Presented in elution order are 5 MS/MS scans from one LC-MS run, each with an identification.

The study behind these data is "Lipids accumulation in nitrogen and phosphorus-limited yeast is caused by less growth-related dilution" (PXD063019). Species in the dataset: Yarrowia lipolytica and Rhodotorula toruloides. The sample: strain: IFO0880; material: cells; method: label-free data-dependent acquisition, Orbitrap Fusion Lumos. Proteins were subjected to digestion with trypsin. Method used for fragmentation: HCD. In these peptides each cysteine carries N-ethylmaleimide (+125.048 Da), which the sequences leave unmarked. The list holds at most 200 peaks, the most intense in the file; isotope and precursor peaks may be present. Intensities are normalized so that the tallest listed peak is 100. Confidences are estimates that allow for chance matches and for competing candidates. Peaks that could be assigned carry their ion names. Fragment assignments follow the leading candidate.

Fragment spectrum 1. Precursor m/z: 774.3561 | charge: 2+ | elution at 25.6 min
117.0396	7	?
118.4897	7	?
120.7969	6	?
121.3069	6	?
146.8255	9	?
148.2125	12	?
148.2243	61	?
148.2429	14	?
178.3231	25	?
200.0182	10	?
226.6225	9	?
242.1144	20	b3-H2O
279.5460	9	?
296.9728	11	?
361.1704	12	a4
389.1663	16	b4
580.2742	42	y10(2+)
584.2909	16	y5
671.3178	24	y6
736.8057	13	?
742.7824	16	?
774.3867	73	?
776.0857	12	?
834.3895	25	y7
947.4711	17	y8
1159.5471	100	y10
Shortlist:
1. STAEPDLYSSHGQR (prob. 90%)
Bonds covered: 5 of 13

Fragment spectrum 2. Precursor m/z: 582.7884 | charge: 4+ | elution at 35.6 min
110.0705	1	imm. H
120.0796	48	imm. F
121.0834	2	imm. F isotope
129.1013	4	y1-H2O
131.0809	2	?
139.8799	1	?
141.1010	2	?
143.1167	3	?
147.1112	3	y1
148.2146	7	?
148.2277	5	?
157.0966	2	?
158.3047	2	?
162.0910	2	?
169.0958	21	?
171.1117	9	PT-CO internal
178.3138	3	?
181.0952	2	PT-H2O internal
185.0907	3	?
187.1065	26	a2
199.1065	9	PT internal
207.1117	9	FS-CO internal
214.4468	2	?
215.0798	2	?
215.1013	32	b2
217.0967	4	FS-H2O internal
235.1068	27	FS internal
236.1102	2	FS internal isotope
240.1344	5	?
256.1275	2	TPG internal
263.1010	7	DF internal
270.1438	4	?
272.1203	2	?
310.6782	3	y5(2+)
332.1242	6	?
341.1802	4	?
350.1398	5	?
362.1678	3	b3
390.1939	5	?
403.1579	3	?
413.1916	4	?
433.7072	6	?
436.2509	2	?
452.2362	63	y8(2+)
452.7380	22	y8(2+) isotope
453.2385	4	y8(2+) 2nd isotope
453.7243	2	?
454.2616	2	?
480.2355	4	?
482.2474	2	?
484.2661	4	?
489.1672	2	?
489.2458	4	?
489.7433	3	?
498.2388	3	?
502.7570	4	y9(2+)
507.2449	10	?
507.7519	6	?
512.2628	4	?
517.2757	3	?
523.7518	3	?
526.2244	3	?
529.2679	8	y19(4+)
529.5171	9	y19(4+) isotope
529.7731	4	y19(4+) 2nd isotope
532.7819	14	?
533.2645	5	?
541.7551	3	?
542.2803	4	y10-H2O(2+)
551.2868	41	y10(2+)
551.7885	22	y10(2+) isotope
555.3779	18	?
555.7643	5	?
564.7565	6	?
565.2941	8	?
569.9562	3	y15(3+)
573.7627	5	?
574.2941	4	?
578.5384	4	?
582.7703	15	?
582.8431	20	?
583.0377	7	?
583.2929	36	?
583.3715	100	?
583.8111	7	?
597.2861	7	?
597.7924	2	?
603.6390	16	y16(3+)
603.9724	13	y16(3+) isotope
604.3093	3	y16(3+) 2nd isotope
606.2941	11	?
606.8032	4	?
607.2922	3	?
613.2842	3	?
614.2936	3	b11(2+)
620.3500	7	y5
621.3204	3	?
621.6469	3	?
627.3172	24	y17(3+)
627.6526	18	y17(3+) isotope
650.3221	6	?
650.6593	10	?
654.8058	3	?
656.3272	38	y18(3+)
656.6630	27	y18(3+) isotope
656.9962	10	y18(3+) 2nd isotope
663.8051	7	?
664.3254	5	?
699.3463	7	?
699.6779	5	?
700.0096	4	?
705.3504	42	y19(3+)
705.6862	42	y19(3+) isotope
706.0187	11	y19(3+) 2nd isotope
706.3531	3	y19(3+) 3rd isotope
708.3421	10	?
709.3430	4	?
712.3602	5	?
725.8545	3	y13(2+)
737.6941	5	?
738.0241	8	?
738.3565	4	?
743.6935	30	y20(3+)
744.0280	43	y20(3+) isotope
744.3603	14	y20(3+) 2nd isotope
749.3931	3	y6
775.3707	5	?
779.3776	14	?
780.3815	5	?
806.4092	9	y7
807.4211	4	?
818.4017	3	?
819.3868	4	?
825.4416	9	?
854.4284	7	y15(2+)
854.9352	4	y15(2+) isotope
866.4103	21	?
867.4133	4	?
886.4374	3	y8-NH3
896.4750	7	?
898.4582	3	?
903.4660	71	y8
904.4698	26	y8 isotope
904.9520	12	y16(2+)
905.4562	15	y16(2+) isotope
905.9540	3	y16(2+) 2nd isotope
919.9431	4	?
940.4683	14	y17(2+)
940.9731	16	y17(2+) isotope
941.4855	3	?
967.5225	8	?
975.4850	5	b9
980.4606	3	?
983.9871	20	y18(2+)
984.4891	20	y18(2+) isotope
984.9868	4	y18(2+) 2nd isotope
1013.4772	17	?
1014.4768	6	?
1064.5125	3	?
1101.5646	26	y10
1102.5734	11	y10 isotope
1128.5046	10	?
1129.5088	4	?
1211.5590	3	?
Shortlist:
1. VDFSATTRPHDPTPGEYRGPK (prob. 99%)
Bonds covered: 15 of 20

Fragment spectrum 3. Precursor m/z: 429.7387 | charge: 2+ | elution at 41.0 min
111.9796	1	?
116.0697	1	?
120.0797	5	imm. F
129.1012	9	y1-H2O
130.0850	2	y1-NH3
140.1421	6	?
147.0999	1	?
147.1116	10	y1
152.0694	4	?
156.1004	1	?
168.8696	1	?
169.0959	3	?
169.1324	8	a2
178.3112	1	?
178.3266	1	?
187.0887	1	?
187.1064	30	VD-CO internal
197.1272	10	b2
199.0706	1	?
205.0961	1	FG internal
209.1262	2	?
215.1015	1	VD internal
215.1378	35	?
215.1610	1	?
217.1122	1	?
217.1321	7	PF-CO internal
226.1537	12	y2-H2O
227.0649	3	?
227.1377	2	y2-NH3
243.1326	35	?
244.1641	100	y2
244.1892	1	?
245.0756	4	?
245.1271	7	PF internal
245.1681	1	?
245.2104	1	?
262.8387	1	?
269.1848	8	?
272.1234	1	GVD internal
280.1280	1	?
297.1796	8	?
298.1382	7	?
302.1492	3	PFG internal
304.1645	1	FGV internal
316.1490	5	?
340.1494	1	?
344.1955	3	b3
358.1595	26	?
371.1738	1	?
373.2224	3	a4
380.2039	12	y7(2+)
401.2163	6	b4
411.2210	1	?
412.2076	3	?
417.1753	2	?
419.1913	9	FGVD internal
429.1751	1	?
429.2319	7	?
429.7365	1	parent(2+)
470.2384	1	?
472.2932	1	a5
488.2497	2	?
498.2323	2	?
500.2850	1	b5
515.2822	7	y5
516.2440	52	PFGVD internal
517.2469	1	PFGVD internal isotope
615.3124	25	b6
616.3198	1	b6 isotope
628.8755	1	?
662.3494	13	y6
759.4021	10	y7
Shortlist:
1. VPFGVDPK (prob. 99%)
Bonds covered: 7 of 7

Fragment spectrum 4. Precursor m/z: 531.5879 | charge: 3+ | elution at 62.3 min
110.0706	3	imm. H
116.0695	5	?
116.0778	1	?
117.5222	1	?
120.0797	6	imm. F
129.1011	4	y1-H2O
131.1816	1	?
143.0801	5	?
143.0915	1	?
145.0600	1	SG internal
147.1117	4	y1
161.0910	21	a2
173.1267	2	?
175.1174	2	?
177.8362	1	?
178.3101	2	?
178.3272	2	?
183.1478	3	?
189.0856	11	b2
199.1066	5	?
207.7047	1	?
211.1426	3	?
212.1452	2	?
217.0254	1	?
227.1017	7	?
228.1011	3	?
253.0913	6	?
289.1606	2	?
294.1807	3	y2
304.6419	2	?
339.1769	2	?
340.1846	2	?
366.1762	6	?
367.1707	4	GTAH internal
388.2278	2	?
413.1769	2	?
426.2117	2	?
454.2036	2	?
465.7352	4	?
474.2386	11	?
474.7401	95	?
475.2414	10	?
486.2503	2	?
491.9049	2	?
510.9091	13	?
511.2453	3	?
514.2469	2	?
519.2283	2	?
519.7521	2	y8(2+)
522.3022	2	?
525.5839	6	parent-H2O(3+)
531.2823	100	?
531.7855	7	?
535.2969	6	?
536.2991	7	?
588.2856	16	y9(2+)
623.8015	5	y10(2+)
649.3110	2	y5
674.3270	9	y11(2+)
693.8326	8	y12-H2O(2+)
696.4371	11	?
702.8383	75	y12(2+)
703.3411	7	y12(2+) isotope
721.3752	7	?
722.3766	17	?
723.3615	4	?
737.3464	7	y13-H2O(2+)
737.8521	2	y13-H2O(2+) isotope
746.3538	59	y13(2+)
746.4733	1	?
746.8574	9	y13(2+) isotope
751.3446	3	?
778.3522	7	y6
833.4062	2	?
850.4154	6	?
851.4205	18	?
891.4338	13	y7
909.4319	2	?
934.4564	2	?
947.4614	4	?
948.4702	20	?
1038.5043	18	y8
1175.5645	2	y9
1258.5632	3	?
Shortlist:
1. TSGTAHFLEHM[Oxidation]AFK (prob. 99%)
Bonds covered: 11 of 13

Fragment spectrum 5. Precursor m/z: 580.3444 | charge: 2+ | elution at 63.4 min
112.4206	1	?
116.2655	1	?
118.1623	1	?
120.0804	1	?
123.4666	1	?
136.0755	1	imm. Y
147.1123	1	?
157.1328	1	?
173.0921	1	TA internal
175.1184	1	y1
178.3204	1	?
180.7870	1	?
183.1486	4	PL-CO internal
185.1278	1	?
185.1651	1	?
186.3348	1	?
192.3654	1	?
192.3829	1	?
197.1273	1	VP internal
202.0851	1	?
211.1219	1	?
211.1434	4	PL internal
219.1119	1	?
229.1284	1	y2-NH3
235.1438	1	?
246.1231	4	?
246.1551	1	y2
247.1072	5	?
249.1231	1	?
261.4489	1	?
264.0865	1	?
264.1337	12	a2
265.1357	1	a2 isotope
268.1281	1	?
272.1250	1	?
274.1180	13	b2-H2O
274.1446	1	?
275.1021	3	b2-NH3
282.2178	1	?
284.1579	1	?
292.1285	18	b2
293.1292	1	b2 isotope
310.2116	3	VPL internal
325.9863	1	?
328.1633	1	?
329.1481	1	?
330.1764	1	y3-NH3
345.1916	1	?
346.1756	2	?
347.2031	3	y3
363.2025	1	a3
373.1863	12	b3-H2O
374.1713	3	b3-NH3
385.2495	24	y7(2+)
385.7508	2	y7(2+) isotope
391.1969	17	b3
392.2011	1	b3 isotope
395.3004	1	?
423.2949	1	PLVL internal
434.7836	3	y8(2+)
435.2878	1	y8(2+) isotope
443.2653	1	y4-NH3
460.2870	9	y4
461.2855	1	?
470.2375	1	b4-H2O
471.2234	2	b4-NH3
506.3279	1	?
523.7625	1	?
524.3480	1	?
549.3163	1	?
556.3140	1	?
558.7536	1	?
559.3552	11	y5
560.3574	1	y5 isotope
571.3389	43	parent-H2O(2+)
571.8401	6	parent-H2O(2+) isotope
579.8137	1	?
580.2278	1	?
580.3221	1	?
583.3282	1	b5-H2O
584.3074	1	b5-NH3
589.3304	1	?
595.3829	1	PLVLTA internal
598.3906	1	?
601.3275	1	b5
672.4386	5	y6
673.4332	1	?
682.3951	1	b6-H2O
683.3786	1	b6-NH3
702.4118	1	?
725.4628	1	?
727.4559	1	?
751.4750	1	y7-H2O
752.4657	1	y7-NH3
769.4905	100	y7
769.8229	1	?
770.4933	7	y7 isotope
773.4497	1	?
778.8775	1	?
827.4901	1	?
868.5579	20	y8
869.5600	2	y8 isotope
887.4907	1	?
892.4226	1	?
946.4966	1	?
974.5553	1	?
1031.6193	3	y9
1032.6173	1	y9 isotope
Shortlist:
1. QYVPLVLTAR (prob. 99%)
Bonds covered: 9 of 9